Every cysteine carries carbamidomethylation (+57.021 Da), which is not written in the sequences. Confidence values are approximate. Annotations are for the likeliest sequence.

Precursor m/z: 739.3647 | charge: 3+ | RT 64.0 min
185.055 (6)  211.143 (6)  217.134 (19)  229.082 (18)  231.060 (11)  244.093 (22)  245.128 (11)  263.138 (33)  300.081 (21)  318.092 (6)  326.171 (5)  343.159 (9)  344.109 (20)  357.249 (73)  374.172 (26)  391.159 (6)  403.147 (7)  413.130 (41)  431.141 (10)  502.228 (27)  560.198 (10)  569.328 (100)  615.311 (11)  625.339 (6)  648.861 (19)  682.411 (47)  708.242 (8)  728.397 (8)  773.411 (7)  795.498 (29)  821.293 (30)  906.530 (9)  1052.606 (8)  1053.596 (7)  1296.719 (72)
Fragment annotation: 357.25 is y3+, 569.33 is y5+, 682.41 is y6+, 795.50 is y7+, 1052.61 is y9+, 1296.72 is y11+, 648.86 is y11++, 229.08 is b2+, 344.11 is b3+, 431.14 is b4+, 821.29 is b7+, 906.53 is y8-NH3+, 413.13 is b4-H2O+, 560.20 is b5-H2O+, 403.15 is a4+, 211.14 is int LP, 217.13 is int PF-CO, 231.06 is int DD, 244.09 is int NE, 245.13 is int PF, 300.08 is int DDS-H2O, 318.09 is int DDS, 326.17 is int EVP, 343.16 is int NEV, 374.17 is int PFE, 391.16 is int FNE, 502.23 is int PFEQ, 615.31 is int PFEQL, 728.40 is int PFEQLL
Top hit: [+42.0106]-ADDSFNEVPFEQLLPDPIK
Confidence in the match: 0.99
Modifications: acetylation on the N-terminus; Molecular formula: C101H150N22O34; Monoisotopic mass: 2215.0685 Da; Bond coverage: 10 of 18; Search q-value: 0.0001; Source protein: Nucleosome assembly protein 1-like 4 (NEZAVI_LOCUS3633, A0A9P0EA57); Location: 2-20; Species: Nezara viridula; Order not fixed by the main ion series: A1-D2, F5-E7, P9-F10, E11-Q12, P15-D16, P17-K19

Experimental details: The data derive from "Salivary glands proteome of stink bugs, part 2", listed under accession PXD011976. The sample is from Nezara viridula. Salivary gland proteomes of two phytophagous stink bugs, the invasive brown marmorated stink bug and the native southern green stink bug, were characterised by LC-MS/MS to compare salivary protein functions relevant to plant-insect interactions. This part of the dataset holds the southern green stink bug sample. Conditions of this sample: material: salivary glands; sex and stage: mature female; extract: soluble protein extract, trypsin digest. The protease here was trypsin. MS/MS acquired on Q Exactive Plus.